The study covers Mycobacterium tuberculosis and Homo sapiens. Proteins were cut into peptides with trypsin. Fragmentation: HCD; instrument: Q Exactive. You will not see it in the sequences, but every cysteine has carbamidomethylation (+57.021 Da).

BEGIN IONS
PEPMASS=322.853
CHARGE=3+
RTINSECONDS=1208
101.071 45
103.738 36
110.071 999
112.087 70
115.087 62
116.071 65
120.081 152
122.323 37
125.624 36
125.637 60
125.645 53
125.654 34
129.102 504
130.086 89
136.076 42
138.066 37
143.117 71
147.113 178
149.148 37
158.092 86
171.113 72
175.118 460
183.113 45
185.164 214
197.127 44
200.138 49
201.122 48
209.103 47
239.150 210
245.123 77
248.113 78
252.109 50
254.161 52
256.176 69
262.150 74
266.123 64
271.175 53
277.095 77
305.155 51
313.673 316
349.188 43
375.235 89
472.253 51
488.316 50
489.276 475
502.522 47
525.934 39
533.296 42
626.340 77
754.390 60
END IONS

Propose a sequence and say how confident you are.
VLGAHNLSR (near certain, 99%)

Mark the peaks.
110.07 immonium H; 112.09 immonium R-NH3; 143.12 LG-CO internal; 158.09 y_1-NH3; 171.11 LG internal; 175.12 y_1; 183.11 LS-H2O internal; 185.16 a_2; 201.12 LS internal; 209.10 AH internal; 245.12 y_2-NH3; 252.11 HN internal; 262.15 y_2; 266.12 GAH internal; 305.16 y_5-NH3 2+; 313.67 y_5 2+; 349.19 y_6 2+; 375.24 y_3; 472.25 y_4-NH3; 489.28 y_4; 626.34 y_5; 754.39 y_7